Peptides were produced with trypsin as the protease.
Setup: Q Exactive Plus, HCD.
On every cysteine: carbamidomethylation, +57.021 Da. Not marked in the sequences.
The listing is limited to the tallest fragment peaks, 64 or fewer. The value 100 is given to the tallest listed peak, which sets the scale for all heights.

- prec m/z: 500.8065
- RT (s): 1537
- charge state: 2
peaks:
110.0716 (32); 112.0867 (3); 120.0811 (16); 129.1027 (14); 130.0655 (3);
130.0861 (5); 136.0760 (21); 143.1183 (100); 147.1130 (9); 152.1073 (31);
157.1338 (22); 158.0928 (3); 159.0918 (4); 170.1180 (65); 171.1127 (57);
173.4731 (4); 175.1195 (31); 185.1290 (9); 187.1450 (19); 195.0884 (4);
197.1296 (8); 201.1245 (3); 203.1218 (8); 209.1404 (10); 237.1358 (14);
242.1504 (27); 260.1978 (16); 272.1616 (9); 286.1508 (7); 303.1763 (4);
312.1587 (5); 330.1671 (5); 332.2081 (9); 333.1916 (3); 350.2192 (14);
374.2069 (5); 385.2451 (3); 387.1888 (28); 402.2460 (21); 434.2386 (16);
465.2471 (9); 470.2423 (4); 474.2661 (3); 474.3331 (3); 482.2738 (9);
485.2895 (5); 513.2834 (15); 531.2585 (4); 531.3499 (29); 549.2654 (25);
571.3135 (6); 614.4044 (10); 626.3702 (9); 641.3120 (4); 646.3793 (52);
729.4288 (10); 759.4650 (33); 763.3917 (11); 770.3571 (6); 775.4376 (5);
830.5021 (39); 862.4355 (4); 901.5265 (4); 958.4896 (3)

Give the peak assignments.
147.1130 is y1; 260.1978 is y2; 474.3331 is y3; 531.3499 is y4; 646.3793 is y5; 759.4650 is y6; 830.5021 is y7; 171.1127 is b2; 242.1504 is b3; 129.1027 is y1-H2O; 130.0861 is y1-NH3; 143.1183 is a2; 385.2451 is internal-GK(hib)L; 387.1888 is internal-DGK(hib)

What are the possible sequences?
GLALDGK(hib)LK - high or GIALDGK(hib)IK - very low
Leucine and isoleucine cannot be told apart here.

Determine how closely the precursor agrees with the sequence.
We calculate m/z 500.8055, so the error is +2.0 ppm.

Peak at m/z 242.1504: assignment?
The annotation at m/z 242.1504 is b3, which stands for the first 3 residues (GLA), charge 1+.